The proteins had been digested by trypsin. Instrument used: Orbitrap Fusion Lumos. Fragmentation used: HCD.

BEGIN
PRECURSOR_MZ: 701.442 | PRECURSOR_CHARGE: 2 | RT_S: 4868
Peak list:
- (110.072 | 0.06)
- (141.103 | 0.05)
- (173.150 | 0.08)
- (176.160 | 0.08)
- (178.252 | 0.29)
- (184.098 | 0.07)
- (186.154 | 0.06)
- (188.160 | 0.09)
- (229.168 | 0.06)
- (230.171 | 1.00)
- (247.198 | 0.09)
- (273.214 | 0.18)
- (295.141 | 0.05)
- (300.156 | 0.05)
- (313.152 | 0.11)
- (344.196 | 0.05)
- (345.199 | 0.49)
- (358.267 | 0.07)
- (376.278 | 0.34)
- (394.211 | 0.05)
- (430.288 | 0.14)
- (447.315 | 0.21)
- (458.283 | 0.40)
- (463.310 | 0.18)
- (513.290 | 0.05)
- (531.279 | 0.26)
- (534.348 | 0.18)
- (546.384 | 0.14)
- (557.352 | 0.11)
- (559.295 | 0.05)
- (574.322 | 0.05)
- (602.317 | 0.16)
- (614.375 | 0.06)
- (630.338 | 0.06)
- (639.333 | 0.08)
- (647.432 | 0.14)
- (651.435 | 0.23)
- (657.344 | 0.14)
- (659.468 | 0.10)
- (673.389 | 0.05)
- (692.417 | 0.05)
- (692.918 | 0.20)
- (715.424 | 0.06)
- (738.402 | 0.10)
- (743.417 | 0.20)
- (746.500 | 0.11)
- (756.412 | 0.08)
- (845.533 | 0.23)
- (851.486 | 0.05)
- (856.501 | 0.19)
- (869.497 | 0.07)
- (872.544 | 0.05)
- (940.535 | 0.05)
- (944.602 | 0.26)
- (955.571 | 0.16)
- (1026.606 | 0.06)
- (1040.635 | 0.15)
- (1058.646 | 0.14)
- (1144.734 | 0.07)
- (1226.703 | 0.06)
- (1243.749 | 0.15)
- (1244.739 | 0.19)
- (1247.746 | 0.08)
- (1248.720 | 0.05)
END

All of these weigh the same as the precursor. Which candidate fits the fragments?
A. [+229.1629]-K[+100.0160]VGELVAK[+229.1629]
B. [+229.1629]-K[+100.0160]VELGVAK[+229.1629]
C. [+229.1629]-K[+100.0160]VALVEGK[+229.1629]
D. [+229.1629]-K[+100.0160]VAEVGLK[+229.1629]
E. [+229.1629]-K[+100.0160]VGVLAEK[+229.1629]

A, [+229.1629]-K[+100.0160]VGELVAK[+229.1629]. Matched ions (b and y): 13 for A, 10 for B, 6 for C, 8 for D and 7 for E.

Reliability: 90%
Fragment ions:
intact tag: 230.17
b1: 458.28
y1: 376.28
y7: 944.60
y6: 845.53
y2: 447.32
b4: 743.42
b5: 856.50
b6: 955.57
a1: 430.29
y3: 546.38
b2: 557.35
y4: 659.47
y1-H2O: 358.27
a4: 715.42
b7: 1026.61
b3: 614.38
int. GEL: 300.16